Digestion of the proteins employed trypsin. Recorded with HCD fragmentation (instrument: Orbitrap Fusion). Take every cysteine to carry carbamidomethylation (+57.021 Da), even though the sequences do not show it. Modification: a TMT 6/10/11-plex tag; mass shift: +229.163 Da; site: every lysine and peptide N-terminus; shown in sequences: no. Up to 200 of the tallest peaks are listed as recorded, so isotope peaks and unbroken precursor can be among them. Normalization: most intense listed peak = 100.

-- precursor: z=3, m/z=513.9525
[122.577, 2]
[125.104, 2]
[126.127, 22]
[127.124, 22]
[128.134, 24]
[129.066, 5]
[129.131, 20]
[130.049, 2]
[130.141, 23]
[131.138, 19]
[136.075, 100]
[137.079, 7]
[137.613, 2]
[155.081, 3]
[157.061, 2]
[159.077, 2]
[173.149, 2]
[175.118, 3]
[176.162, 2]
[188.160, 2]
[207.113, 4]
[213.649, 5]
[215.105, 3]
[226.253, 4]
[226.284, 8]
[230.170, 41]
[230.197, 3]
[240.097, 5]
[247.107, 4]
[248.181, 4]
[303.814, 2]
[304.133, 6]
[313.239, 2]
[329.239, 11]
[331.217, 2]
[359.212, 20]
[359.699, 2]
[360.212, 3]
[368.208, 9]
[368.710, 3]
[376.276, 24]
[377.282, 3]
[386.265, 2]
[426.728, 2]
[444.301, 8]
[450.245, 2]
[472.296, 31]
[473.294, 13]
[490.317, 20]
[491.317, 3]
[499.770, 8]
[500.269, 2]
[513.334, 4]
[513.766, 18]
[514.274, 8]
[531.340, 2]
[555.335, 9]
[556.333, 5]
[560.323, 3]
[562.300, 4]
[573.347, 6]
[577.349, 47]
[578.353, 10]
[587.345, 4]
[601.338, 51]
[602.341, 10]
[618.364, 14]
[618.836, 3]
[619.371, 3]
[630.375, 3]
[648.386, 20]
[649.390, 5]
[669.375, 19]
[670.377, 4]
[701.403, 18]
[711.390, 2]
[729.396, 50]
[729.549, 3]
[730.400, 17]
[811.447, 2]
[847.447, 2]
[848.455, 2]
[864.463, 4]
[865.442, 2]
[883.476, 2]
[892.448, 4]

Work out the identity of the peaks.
{"126.127": "reporter ion", "127.124": "reporter ion", "128.134": "reporter ion", "129.131": "reporter ion", "130.141": "reporter ion", "131.138": "reporter ion", "136.075": "Imm-Y", "137.079": "Imm-Y isotope", "159.077": "internal AS", "230.170": "whole tag", "331.217": "a1", "359.212": "b1", "360.212": "b1 isotope", "376.276": "y1", "377.282": "y1 isotope", "444.301": "a2", "472.296": "b2", "490.317": "y2", "491.317": "y2 isotope", "560.323": "y3-NH3", "573.347": "a3", "577.349": "y3", "578.353": "y3 isotope", "601.338": "b3", "602.341": "b3 isotope", "630.375": "y4-H2O", "648.386": "y4", "649.390": "y4 isotope", "701.403": "a4", "711.390": "b4-H2O", "729.396": "b4", "730.400": "b4 isotope", "811.447": "y5"}

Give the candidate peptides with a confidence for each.
EIEQYASNK (99%)

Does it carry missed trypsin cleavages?
None were missed.

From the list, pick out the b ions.
b1, b2, b3 and b4.